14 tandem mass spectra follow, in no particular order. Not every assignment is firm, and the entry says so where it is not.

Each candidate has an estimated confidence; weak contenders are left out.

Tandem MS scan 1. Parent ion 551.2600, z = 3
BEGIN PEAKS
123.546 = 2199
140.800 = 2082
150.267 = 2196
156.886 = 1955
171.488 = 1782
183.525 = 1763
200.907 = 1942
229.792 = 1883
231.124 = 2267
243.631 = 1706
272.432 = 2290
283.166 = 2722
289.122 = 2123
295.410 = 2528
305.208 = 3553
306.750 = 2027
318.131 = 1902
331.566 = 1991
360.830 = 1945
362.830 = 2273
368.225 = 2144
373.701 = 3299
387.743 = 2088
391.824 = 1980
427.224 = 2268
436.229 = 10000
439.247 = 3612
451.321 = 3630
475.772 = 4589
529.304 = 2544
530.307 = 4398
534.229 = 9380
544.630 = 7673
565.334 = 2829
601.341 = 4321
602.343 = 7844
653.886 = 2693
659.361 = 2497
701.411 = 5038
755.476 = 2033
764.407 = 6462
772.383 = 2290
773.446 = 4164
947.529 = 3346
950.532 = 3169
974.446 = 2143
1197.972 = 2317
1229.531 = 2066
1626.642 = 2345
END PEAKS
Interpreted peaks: none
Peptide matches: unassigned

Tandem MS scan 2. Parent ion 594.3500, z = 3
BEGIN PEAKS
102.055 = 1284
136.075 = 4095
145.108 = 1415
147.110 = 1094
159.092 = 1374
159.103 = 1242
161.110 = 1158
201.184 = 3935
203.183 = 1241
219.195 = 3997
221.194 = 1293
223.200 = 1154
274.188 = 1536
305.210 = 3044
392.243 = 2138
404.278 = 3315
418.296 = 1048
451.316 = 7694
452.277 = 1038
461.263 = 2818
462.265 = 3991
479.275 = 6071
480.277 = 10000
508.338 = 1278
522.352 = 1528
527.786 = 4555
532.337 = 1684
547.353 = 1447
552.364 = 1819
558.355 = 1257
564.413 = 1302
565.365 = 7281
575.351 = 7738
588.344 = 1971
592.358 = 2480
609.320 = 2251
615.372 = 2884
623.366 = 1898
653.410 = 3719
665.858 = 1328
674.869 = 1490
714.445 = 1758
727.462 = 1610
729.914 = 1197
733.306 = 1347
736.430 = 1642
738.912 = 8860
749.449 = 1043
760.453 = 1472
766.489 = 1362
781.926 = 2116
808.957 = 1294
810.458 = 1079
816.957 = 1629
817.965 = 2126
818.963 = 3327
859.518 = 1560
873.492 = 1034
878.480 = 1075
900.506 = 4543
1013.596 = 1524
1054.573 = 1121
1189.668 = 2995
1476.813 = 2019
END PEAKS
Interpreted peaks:
451.32: y1 +K[iTRAQ8plex]
508.34: y2 +G
623.37: y3 +D
592.36: b3 +[iTRAQ8plex]-TSV
760.45: b5 +PA
859.52: b6 +V
588.34: p-H2O^3+
159.09: imm W
305.21: cleaved tag
Peptide matches:
1) [iTRAQ8plex]-TSVPAVWIDGK[iTRAQ8plex] | 0.70

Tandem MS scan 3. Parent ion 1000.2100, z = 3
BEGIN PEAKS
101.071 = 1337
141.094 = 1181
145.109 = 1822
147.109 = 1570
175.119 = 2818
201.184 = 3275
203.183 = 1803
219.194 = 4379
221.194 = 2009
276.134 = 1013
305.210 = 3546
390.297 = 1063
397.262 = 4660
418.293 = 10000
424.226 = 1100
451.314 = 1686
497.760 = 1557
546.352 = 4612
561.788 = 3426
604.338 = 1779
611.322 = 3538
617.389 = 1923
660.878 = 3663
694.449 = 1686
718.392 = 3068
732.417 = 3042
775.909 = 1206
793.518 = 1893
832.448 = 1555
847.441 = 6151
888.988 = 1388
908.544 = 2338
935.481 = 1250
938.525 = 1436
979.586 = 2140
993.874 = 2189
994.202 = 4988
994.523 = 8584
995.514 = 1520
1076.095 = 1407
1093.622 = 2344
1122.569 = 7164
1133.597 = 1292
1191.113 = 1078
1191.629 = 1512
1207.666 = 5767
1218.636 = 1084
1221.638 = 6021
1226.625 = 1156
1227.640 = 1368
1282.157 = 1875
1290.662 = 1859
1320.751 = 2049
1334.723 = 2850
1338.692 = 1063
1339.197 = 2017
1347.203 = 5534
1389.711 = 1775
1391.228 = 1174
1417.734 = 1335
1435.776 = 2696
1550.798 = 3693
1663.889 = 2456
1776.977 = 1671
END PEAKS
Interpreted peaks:
175.12: y1 +R
694.45: y3 +SK[iTRAQ8plex]
793.52: y4 +V
397.26: y4^2+
908.54: y5 +D
979.59: y6 +A
1093.62: y7 +N
1207.67: y8 +N
604.34: y8^2+
1320.75: y9 +I
660.88: y9^2+
1435.78: y10 +D
718.39: y10^2+
1550.80: y11 +D
775.91: y11^2+
1663.89: y12 +L
832.45: y12^2+
1776.98: y13 +L
888.99: y13^2+
938.53: y14^2+ +V
1076.10: y16^2+ +FQ
1133.60: y17^2+ +D
1191.11: y18^2+ +D
1226.63: y19^2+ +A
1290.66: y20^2+ +Q
418.29: b1 +[iTRAQ8plex]-I
546.35: b2 +Q
617.39: b3 +A
732.42: b4 +D
847.44: b5 +D
1122.57: b7 +FQ
1221.64: b8 +V
1334.72: b9 +L
1282.16: y20-NH3^2+
390.30: a1
993.87: p-H2O^3+
994.20: p-NH3^3+
276.13: int. FQ
101.07: imm Q
305.21: cleaved tag
Peptide matches:
1) [iTRAQ8plex]-IQADDFQVLLDDINNADVSK[iTRAQ8plex]R selected as M+1 | 0.90
Monoisotopic mass: 2996.6028 Da | Order not fixed by the main ion series: F6-Q7, S19-K20

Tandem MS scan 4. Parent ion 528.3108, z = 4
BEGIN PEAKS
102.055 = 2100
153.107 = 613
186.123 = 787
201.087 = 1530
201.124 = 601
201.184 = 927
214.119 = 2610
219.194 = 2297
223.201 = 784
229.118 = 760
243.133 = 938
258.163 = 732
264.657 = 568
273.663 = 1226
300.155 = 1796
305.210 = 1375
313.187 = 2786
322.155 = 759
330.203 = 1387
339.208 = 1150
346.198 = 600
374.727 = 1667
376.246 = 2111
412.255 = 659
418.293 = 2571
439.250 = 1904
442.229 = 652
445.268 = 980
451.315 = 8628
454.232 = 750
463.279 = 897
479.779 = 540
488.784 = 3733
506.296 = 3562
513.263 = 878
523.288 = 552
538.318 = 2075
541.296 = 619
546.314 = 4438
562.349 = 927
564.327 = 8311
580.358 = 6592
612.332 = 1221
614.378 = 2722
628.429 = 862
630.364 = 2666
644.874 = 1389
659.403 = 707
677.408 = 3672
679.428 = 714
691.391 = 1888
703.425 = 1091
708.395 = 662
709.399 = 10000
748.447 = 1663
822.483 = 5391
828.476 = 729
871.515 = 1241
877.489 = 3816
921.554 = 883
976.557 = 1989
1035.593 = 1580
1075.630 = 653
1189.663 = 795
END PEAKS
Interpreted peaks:
451.32: y1 +K[iTRAQ8plex]
580.36: y2 +E
709.40: y3 +E
822.48: y4 +L
921.55: y5 +V
1035.59: y6 +N
376.25: b1 +[iTRAQ8plex]-A
463.28: b2 +S
564.33: b3 +T
677.41: b4 +I
748.45: b5 +A
562.35: y2-H2O
691.39: y3-H2O
346.20: y3-H2O^2+
708.40: y10-NH3^2+
445.27: b2-H2O
546.31: b3-H2O
659.40: b4-H2O
186.12: int. VN-CO
214.12: int. VN
243.13: int. LE
313.19: int. IAQ
412.26: int. IAQV
102.06: imm E
305.21: cleaved tag
Peptide matches:
1) [iTRAQ8plex]-ASTIAQVVNVLEEK[iTRAQ8plex] selected as M+1 | 0.90
Monoisotopic mass: 2108.2302 Da | Order not fixed by the main ion series: Q6-V8

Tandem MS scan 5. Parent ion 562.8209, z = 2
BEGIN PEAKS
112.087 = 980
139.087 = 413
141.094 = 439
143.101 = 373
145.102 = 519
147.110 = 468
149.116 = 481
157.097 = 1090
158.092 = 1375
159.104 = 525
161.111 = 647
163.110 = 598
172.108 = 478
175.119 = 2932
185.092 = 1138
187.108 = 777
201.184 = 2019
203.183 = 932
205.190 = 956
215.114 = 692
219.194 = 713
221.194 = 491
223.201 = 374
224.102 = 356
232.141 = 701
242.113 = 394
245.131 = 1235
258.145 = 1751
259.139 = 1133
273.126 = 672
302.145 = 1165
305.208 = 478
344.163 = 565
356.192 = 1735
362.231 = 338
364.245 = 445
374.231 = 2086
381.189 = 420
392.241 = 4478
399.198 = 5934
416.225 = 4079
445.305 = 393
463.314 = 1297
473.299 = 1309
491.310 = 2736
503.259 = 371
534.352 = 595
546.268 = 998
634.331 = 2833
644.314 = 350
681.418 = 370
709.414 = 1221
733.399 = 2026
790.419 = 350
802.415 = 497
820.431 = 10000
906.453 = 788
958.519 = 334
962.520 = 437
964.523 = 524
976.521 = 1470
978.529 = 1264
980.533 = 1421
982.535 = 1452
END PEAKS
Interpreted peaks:
175.12: y1 +R
232.14: y2 +G
416.23: y4 +PS
634.33: y6 +AF
733.40: y7 +V
392.24: b1 +[iTRAQ8plex]-S
491.31: b2 +V
709.41: b4 +AF
158.09: y1-NH3
215.11: y2-NH3
302.15: y3-NH3
399.20: y4-NH3
546.27: y5-NH3
473.30: b2-H2O
364.25: a1
463.31: a2
534.35: a3
157.10: int. PS-CO
185.09: int. PS
224.10: int. PSG-H2O
242.11: int. PSG
112.09: imm R-NH3
Peptide matches:
1) [iTRAQ8plex]-SVAFPSGR | 0.65

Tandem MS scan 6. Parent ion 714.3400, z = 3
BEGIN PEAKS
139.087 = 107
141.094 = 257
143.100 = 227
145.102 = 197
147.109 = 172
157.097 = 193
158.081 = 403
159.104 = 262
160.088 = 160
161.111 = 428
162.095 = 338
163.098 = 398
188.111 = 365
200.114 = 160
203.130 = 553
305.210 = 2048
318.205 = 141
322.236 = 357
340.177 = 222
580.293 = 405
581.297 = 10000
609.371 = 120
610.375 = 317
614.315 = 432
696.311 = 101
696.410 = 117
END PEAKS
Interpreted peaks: none
Peptide matches: no reliable match

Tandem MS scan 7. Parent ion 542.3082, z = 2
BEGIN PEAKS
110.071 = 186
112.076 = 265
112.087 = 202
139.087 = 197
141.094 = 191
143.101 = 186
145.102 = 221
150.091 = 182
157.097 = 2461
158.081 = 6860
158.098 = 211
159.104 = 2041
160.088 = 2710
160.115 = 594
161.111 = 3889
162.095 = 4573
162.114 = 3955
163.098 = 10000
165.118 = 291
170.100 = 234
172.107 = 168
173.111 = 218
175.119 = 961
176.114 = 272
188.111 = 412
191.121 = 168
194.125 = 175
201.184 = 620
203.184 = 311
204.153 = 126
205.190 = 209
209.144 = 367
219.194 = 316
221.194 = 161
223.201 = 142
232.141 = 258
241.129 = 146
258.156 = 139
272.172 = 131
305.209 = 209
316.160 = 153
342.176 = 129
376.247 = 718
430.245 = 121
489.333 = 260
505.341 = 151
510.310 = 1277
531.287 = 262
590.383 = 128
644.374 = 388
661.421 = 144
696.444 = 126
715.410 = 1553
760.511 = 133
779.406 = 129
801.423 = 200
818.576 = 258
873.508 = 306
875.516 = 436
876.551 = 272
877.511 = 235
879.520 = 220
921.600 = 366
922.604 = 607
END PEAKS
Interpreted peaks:
175.12: y1 +R
376.25: b1 +[iTRAQ8plex]-A
489.33: b2 +L
590.38: b3 +T
661.42: b4 +A
258.16: y2-CH4SO
531.29: y5-CH4SO
644.37: y6-CH4SO
510.31: p-CH4SO^2+
112.09: imm R-NH3
Peptide matches:
1) [iTRAQ8plex]-ALTATM[Oxidation]R | 0.60

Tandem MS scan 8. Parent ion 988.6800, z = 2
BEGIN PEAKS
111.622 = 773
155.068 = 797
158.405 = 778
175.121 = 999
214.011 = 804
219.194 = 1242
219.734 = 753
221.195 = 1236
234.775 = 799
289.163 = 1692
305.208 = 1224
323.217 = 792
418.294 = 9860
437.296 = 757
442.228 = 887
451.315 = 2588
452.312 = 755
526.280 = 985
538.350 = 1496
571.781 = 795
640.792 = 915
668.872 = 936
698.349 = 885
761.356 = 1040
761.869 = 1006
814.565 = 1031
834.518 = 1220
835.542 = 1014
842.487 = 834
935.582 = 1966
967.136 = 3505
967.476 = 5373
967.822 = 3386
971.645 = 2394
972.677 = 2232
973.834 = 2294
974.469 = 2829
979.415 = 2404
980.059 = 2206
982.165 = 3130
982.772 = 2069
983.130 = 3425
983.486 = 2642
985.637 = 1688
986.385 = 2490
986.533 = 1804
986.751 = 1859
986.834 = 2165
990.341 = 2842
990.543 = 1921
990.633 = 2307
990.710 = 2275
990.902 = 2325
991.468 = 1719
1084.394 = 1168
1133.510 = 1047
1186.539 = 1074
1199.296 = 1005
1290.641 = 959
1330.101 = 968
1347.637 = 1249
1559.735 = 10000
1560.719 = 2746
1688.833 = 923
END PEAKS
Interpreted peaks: none
Peptide matches: unidentified

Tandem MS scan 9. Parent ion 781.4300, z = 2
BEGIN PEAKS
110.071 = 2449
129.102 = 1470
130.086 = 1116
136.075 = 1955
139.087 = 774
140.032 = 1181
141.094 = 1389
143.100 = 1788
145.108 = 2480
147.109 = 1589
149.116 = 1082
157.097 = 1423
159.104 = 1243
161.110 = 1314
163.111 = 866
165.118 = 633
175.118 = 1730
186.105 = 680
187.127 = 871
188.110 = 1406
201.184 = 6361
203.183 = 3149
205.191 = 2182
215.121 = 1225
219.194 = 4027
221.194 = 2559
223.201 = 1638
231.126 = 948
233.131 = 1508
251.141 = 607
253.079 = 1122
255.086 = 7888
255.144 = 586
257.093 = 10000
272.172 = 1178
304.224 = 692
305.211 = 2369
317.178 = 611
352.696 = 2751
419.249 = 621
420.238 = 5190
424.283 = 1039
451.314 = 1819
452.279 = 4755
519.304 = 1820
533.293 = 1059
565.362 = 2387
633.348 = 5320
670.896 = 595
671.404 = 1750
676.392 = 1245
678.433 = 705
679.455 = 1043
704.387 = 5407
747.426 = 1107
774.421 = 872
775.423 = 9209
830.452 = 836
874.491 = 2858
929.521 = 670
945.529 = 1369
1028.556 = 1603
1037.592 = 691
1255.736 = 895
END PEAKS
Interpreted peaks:
175.12: y1 +R
676.39: y6
874.49: y8 +PT
945.53: y9 +A
419.25: b1 +[iTRAQ8plex]-N
1028.56: y10-H2O
Peptide matches:
1) [iTRAQ8plex]-NPTAPTGLSIMR | 0.45

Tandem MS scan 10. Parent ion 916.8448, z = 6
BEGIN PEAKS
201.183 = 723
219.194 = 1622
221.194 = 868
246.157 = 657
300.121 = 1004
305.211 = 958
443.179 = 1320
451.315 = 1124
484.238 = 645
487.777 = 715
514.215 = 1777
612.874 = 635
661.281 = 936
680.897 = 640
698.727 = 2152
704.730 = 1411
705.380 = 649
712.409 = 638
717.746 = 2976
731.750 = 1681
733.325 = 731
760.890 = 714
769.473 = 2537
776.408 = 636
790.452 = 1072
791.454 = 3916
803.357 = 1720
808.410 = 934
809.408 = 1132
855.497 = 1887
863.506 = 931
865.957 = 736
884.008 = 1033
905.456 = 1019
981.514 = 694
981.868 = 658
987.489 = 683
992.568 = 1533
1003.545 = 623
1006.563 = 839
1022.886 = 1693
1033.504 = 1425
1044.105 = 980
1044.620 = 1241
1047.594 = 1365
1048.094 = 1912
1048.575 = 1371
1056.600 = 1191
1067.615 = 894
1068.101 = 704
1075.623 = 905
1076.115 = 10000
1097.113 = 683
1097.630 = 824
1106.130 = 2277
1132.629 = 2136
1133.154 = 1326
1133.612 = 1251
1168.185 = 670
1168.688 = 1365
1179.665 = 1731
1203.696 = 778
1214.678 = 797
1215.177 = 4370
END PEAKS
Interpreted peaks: none
Peptide matches: unidentified

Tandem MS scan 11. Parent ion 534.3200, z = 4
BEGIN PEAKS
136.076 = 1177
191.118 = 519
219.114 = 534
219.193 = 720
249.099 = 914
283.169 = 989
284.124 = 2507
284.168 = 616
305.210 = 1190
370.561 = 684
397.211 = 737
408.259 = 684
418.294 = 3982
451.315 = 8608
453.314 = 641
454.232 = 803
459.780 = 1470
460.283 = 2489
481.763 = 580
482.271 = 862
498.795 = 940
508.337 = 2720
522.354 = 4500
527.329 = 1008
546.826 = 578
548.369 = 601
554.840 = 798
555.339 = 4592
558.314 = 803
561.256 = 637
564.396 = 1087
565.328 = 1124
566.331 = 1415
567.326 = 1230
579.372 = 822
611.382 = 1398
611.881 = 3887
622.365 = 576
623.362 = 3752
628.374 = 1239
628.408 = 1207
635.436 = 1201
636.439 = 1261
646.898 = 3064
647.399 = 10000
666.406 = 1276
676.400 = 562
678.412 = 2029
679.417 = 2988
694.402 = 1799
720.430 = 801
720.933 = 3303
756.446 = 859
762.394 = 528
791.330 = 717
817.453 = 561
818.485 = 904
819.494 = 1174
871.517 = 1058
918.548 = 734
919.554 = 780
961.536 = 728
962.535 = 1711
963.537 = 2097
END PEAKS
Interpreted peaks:
451.32: y1 +K[iTRAQ8plex]
508.34: y2 +G
623.36: y3 +D
694.40: y4 +A
498.80: b4^2+
555.34: b5^2+ +L
611.88: b6^2+ +L
647.40: b7^2+ +A
720.93: b8^2+ +F
756.45: b9^2+ +A
546.83: b5-NH3^2+
305.21: cleaved tag
Peptide matches:
1) [iTRAQ8plex]-DK[iTRAQ8plex]GSLLAFADGK[iTRAQ8plex] | 0.98
Monoisotopic mass: 2133.2562 Da | Precursor mass error: -2.5 ppm | Source protein: Tr-type G domain-containing protein (PHATRDRAFT_23444, B7GBQ5) | Order not fixed by the main ion series: D1-S4

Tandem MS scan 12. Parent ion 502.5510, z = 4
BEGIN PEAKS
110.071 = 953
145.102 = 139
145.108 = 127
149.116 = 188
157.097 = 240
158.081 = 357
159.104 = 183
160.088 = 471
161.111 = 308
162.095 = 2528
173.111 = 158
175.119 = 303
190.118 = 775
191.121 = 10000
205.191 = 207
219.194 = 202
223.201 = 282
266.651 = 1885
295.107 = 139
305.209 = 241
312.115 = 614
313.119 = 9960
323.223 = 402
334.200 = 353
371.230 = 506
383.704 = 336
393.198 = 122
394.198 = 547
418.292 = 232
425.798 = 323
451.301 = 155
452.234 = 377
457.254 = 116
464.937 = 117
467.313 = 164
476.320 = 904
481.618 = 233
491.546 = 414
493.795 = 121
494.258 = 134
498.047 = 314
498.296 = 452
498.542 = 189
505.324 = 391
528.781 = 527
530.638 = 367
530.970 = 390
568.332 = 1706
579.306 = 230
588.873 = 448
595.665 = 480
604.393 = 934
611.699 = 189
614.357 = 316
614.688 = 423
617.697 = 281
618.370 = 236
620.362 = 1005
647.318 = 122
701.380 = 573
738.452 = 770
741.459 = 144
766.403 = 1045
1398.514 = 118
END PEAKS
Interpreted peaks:
175.12: y1 +R
266.65: y4^2+ +SNR
647.32: y5 +D
528.78: y9^2+
579.31: y10^2+ +T
530.64: y11^3+ +K[iTRAQ8plex]
418.29: b1 +[iTRAQ8plex]-L
425.80: b2^2+ +K[iTRAQ8plex]
476.32: b3^2+ +T
588.87: b5^2+ +PQ
738.45: b8^2+ +IAD
611.70: b11^3+ +SNR
467.31: b3-H2O^2+
498.05: p-H2O^4+
498.30: p-NH3^4+
305.21: cleaved tag
498.54: p-NH3^4+ M+1
530.97: y11^3+ M+1
Peptide matches:
1) [iTRAQ8plex]-LK[iTRAQ8plex]TPQIADSNRR | 0.65

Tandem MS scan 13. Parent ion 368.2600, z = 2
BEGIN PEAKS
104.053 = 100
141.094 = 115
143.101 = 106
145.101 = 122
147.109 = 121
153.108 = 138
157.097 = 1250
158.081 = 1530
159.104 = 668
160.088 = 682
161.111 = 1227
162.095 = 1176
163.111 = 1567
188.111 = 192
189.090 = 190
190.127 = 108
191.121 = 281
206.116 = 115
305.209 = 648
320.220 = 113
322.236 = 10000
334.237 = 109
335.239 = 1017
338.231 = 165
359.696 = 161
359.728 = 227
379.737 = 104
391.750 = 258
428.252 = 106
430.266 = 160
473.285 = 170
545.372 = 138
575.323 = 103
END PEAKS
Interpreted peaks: none
Peptide matches: unassigned

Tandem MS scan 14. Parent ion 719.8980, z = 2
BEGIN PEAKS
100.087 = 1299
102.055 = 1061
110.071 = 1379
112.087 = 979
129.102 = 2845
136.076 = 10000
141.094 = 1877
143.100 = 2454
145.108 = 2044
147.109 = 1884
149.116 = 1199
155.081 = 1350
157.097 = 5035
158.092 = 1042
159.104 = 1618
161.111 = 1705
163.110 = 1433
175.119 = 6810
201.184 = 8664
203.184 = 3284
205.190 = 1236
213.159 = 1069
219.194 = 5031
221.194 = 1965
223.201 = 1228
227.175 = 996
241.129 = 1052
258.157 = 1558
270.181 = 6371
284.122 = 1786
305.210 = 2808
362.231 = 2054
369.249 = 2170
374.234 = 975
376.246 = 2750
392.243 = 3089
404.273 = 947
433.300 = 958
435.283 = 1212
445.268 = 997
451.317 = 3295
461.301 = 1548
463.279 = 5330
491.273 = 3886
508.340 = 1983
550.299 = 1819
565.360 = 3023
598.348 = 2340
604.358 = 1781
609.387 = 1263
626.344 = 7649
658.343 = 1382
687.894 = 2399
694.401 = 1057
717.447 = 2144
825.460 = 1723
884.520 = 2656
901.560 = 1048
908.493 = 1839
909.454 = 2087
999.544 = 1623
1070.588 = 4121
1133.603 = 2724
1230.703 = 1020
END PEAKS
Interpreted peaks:
175.12: y1 +R
376.25: b1 +[iTRAQ8plex]-A
491.27: b2 +D
604.36: b3 +L
717.45: b4 +L
901.56: b6 +LA
158.09: y1-NH3
258.16: y2-CH4SO
884.52: y8-CH4SO
999.54: y9-CH4SO
463.28: a2
687.89: p-CH4SO^2+
102.06: imm E
112.09: imm R-NH3
305.21: cleaved tag
Peptide matches:
1) [iTRAQ8plex]-ADLLLASEM[Oxidation]R | 0.75

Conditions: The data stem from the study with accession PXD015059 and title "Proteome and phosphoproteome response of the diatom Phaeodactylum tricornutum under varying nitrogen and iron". Origin (species): Phaeodactylum tricornutum. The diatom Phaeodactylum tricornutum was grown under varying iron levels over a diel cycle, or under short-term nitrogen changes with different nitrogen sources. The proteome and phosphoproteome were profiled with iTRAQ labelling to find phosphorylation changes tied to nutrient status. The proteins were cleaved with trypsin. MS instrument: LTQ Orbitrap Velos.